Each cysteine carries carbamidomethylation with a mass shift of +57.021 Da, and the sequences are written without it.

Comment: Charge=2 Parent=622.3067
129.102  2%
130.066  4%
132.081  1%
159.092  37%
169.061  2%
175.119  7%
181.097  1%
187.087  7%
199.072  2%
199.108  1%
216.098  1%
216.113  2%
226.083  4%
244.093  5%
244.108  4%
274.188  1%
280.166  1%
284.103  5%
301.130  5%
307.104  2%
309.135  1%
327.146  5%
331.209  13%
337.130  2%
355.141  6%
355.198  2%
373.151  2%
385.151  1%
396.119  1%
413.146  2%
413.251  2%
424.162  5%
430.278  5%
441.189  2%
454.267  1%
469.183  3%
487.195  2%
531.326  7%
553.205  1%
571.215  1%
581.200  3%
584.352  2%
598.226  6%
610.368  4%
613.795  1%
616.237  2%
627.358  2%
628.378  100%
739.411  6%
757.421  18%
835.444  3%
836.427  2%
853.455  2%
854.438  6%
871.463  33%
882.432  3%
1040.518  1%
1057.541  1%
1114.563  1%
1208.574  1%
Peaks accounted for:
mz,ion
175.12,y1 +R
274.19,y2 +V
331.21,y3 +G
430.28,y4 +V
531.33,y5 +T
628.38,y6 +P
757.42,y7 +E
871.46,y8 +N
1057.54,y9 +W
1114.56,y10 +G
373.15,b3 +EGW
487.20,b4 +N
616.24,b5 +E
413.25,y4-NH3
610.37,y6-H2O
739.41,y7-H2O
853.46,y8-H2O
854.44,y8-NH3
1040.52,y9-NH3
169.06,b2-H2O
355.14,b3-H2O
469.18,b4-H2O
598.23,b5-H2O
613.80,precursor-NH3++
181.10,int(PT-H2O)
199.11,int(PT)
216.10,int(NE-CO)
216.11,int(GW-CO)
226.08,int(NE-H2O)
244.09,int(NE)
244.11,int(GW)
301.13,int(WN)
355.20,int(PTVG)
454.27,int(PTVGV)
159.09,imm W
Top hit: EGWNEPTVGVR
Estimated confidence: confident, 99%
PTMs: none
Precursor error: -0.4 ppm
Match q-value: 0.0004
Source protein: Adenylosuccinate synthetase (adss-1, P91134)
Position in protein: 406-416
Measured neutral mass: 1242.599 Da
Termini: one end was not made by the enzyme
Order not shown by the fragments: none

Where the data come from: The sample was taken from Caenorhabditis elegans. The sample: strain: syp-4::ha(ie29); gfp::cosa-1(meIs8); genotype: HA-tagged SYP-4, GFP-tagged COSA-1; material: meiotic nuclei from germline; time: young adult (48 hours after L1); medium: peptone-enriched nematode growth medium with E. coli OP50; treatment: bait: anti-HA antibody (SYP-4::HA); extract: anti-HA immunoprecipitation, in-gel digestion. Digestion: chymotrypsin.